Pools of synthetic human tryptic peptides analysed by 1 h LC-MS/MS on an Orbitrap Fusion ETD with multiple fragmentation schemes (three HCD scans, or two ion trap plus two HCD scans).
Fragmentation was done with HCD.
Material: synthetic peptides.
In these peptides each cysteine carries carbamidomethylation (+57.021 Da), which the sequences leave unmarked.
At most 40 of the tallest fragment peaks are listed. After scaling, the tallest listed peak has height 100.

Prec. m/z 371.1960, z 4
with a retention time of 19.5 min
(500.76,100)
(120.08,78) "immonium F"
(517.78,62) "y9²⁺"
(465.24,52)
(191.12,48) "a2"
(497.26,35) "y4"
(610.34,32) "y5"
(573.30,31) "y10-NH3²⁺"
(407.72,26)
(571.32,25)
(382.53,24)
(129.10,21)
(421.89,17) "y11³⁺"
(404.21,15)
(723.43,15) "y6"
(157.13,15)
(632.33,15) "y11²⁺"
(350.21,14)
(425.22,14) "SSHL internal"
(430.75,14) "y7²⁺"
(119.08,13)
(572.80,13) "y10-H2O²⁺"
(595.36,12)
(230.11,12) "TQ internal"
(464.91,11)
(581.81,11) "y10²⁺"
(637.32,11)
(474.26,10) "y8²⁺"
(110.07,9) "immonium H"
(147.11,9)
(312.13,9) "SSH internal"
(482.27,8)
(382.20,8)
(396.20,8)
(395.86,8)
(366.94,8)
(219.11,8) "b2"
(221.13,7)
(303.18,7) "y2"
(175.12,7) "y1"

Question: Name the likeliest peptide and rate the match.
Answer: AFTQSSHLIGHQR, probability 99%

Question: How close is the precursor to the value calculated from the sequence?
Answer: That is an error of +0.9 ppm, since the calculated m/z is 371.1957.

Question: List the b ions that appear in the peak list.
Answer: b2.

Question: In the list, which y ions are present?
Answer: y1, y2, y4, y5, y6, y7, y8, y9, y10 and y11.

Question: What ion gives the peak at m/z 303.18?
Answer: m/z 303.18 is labelled y2, which refers to the last 2 residues (QR), charge 1+.